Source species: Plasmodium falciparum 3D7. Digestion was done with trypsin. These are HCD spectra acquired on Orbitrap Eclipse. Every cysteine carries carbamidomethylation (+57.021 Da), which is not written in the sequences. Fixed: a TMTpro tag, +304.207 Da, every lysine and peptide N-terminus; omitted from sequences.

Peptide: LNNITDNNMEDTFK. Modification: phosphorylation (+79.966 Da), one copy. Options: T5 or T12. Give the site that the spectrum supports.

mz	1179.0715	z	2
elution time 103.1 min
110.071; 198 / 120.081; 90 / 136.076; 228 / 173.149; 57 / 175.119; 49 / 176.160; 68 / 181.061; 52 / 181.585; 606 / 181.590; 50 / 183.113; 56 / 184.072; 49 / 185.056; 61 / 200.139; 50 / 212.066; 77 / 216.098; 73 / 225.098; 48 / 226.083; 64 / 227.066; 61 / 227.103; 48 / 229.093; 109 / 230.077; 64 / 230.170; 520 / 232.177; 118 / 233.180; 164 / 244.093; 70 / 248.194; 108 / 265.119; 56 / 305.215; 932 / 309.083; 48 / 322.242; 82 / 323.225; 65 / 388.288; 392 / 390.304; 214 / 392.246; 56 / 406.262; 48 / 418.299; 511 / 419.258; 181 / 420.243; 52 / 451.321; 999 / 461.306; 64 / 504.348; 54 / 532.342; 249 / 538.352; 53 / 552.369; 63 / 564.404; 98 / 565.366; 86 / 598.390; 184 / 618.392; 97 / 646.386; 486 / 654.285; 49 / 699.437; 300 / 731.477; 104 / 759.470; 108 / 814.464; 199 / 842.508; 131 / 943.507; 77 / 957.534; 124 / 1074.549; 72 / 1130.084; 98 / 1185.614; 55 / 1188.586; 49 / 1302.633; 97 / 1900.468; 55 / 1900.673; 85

Modified at T5: LNNIT[Phospho]DNNMEDTFK. Modification at T5 explains y3 at 699.437, y4 at 814.464 and y8 at 1302.633; modification at T12 does not.

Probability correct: 99%
Assigned peaks: 120.081 -> imm F, 229.093 -> int. NN, 230.077 -> int. DN, 305.215 -> tag ion, 390.304 -> a1, 418.299 -> b1, 451.321 -> y1, 504.348 -> a2, 532.342 -> b2, 598.390 -> y2, 618.392 -> a3, 646.386 -> b3, 699.437 -> y3, 731.477 -> a4, 759.470 -> b4, 814.464 -> y4, 842.508 -> b5-H3PO4, 943.507 -> y5, 957.534 -> b6-H3PO4, 1074.549 -> y6, 1130.084 -> p-H3PO4++, 1185.614 -> b8-H3PO4, 1188.586 -> y7, 1302.633 -> y8